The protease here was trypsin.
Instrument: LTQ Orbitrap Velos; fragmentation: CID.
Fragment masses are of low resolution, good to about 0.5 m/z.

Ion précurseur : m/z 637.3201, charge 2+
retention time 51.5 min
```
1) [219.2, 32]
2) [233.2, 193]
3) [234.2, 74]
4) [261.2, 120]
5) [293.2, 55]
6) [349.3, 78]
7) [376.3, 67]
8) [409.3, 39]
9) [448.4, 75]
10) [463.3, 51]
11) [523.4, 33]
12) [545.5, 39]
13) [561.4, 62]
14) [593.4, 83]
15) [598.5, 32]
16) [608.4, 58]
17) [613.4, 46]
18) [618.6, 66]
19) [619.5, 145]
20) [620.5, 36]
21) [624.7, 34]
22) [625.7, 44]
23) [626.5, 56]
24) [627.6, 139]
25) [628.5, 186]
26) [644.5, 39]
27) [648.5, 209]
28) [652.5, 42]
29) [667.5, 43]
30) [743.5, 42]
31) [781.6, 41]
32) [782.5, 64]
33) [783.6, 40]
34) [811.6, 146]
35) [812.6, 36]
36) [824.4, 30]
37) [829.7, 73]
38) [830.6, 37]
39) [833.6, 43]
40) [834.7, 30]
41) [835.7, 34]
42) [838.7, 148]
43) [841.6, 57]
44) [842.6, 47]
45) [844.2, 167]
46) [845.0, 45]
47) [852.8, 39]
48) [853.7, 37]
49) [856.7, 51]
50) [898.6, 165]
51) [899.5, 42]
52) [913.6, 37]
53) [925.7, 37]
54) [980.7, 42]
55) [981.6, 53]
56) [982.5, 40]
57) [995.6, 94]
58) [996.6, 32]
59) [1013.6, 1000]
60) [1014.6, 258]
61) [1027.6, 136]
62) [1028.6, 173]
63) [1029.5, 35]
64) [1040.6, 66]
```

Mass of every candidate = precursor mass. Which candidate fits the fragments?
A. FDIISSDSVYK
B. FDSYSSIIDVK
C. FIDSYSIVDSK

C (FIDSYSIVDSK). Matched b and y fragment ions: 4 for A, 2 for B and 14 for C.

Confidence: confident, 99%
What each peak is:
m/z 234.2: y2
m/z 349.3: y3
m/z 448.4: y4
m/z 561.4: y5
m/z 648.5: y6
m/z 811.6: y7
m/z 898.6: y8
m/z 1013.6: y9
m/z 261.2: b2
m/z 376.3: b3
m/z 463.3: b4
m/z 626.5: b5
m/z 925.7: b8
m/z 1040.6: b9
m/z 995.6: y9-H2O
m/z 608.4: b5-H2O
m/z 233.2: a2
m/z 628.5: precursor-H2O 2+
m/z 812.6: y7 isotope
m/z 899.5: y8 isotope
m/z 1014.6: y9 isotope